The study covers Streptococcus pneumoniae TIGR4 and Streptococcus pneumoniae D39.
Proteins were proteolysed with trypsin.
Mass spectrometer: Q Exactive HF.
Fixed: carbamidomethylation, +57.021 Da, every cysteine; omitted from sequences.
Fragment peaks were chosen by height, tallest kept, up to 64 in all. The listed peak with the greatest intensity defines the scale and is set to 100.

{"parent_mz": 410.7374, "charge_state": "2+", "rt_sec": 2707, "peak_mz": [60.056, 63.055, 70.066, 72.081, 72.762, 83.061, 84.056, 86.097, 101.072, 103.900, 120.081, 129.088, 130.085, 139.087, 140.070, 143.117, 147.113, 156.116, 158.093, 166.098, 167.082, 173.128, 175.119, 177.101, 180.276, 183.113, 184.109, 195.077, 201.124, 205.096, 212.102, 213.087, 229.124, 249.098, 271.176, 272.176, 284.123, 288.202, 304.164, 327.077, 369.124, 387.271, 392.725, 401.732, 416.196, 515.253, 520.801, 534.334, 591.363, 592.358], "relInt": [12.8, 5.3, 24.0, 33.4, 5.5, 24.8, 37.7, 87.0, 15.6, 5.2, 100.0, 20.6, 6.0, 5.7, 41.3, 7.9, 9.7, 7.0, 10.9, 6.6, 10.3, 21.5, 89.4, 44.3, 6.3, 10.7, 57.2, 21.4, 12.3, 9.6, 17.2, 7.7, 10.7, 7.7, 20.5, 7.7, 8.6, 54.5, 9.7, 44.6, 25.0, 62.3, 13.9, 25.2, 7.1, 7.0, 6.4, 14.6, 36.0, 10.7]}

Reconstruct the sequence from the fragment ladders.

At charge 2+, a precursor m/z of 410.7374 gives a neutral mass of 819.460 Da.

y series, C-terminal residue first, counted from water plus a proton (19.018):
y1 175.119: +156.101 = R
y2 288.202: +113.083 = L/I
y3 387.271: +99.069 = V
y4 534.334: +147.063 = F
y5 591.363: +57.029 = G
Remainder from the last y ion to MH+: 229.10 = possibly Q + T (order not shown)

So far the sequence reads [229.10 Da]GFVLR, with masses in place of the unread parts. Read L as L or I.

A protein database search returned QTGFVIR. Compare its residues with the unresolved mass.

229.10 Da is QT, whose residues add up to 229.106.
Whole peptide: calculated 819.460 Da, measured 819.460.

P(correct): 0.99
Assigned peaks:
- imm. V, 72.081
- imm. L/I, 86.097
- a1, 101.072
- imm. F, 120.081
- y1-NH3, 158.093
- y1, 175.119
- int(GF-CO), 177.101
- int(GF), 205.096
- b2-H2O, 212.102
- b2-NH3, 213.087
- y2-NH3, 271.176
- y2, 288.202
- int(GFV), 304.164
- y3, 387.271
- precursor-H2O++, 401.732
- b4-H2O, 416.196
- b5-H2O, 515.253
- y4, 534.334
- y5, 591.363